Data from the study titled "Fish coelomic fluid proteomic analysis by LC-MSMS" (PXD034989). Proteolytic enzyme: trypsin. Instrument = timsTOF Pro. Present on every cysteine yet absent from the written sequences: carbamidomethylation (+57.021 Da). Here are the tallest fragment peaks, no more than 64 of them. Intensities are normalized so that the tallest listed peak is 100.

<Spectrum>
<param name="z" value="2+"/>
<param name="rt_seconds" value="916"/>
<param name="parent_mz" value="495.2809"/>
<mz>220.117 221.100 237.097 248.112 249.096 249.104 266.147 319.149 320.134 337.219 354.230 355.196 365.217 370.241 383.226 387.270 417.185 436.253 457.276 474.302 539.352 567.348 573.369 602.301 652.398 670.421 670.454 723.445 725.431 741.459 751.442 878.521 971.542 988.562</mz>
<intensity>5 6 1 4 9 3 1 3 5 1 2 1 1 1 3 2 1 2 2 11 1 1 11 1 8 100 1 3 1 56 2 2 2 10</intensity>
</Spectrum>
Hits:
#1 [-17.0265]-QHAPVSVLR, probability 99%
Modified residues: cyclisation to pyroglutamate on the N-terminus; Precursor mass error: +1.9 ppm; Backbone bonds with an ion: 6 of 8; Observed mass: 988.547 Da
Ions assigned: 221.100 a2, 249.096 b2, 320.134 b3, 355.196 int APVS, 370.241 y3-NH3, 383.226 int PVSV, 387.270 y3, 417.185 b4, 457.276 y4-NH3, 474.302 y4, 573.369 y5, 670.421 y6, 723.445 y7-H2O, 741.459 y7, 878.521 y8